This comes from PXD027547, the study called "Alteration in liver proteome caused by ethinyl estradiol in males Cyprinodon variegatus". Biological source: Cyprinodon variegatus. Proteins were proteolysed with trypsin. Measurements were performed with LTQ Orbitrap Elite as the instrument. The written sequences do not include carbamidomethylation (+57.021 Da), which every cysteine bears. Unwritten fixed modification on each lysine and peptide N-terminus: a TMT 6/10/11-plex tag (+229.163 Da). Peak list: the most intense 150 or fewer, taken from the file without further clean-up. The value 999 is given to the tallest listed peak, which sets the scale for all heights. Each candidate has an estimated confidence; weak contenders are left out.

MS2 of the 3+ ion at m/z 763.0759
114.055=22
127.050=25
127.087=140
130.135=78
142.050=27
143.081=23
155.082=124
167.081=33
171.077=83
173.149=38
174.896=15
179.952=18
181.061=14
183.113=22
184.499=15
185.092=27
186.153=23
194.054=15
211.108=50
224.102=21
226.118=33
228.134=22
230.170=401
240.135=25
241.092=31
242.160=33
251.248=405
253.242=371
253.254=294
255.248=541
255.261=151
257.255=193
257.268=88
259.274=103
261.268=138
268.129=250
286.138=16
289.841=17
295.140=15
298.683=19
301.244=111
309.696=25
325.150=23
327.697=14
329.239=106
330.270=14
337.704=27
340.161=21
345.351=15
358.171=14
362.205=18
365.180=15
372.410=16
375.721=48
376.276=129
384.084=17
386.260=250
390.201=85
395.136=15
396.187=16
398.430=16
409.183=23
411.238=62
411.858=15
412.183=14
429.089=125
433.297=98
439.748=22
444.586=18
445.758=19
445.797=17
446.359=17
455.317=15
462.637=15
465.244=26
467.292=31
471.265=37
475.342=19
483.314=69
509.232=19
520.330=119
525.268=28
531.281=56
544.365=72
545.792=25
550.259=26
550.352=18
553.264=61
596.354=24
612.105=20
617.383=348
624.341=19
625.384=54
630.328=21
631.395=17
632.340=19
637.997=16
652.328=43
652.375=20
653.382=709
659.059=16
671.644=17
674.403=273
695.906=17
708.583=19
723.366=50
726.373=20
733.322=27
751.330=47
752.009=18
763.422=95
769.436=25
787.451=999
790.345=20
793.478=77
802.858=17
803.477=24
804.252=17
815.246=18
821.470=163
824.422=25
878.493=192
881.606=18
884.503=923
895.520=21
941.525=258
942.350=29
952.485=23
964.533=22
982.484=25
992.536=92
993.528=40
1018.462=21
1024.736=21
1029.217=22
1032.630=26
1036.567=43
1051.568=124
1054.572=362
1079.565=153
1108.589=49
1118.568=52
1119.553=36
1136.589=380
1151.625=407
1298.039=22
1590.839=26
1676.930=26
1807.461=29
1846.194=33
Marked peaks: y_1+ +K = 376.276 | y_2+ +G = 433.297 | y_3+ +S = 520.330 | y_4+ +P = 617.383 | y_5+ +G = 674.403 | y_5++ = 337.704 | y_6+ +P[Oxidation] = 787.451 | y_7+ +P = 884.503 | y_8+ +G = 941.525 | y_8++ = 471.265 | y_9+ +P[Oxidation] = 1054.572 | y_10+ +P = 1151.625 | b_1+ +V = 329.239 | b_2+ +G = 386.260 | b_3+ +P = 483.314 | b_4+ +P[Oxidation] = 596.354 | b_5+ +G = 653.382 | b_7+ +PA = 821.470 | b_8+ +G = 878.493 | b_9+ +N = 992.536 | b_10+ +S = 1079.565 | b_11+ +G = 1136.589 | y_6-H2O+ = 769.436 | y_9-H2O+ = 1036.567 | b_11-NH3+ = 1119.553 | a_1+ = 301.244 | a_3+ = 455.317 | a_5+ = 625.384 | a_7+ = 793.478 | a_10+ = 1051.568 | a_11+ = 1108.589 | internal GP-CO = 127.087 | internal P[Oxidation]G-CO = 143.081 | internal GP = 155.082 | internal PS-H2O = 167.081 | internal P[Oxidation]G = 171.077 | internal PP[Oxidation]-CO = 183.113 | internal PS = 185.092 | internal PP[Oxidation] = 211.108 | internal GPA = 226.118 | internal GPP[Oxidation] = 268.129 | internal GPP[Oxidation]G = 325.150 | internal PAGN = 340.161 | internal PP[Oxidation]GP = 365.180 | internal P[Oxidation]GPAG = 396.187 | internal P[Oxidation]GPSG = 412.183 | internal PP[Oxidation]GPSG = 509.232 | intact tag = 230.170 | reporter = 130.135
Sequence: VGPP[Oxidation]GPAGNSGPP[Oxidation]GPP[Oxidation]GPSGK - good
Calculated monoisotopic mass: 2286.2010 Da
Share of listed intensity explained: 63%
Order taken from the database: P6-A7